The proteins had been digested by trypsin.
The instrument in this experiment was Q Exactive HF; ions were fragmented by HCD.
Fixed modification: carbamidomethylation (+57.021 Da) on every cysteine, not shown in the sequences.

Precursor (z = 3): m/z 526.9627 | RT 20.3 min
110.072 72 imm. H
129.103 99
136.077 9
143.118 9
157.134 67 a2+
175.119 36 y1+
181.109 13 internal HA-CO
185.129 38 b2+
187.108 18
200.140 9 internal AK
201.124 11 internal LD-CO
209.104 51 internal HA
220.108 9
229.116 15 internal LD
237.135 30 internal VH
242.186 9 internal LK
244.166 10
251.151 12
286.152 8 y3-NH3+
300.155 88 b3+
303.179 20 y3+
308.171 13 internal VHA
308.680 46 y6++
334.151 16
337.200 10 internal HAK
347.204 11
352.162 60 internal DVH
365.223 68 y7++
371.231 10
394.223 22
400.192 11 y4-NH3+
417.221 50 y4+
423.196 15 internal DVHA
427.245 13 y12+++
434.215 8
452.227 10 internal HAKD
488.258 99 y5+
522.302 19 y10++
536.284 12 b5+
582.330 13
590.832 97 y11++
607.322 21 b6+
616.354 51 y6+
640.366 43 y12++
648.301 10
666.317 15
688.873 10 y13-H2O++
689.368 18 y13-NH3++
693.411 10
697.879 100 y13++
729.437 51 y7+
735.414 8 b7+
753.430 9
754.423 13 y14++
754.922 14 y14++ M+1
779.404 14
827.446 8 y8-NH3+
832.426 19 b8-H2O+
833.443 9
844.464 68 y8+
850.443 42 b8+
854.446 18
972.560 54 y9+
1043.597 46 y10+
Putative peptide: ALDVHAKDLKANGAR
Posterior probability: 99%
Alternative assignments: none
Mods: none
Share of listed intensity explained: 82%
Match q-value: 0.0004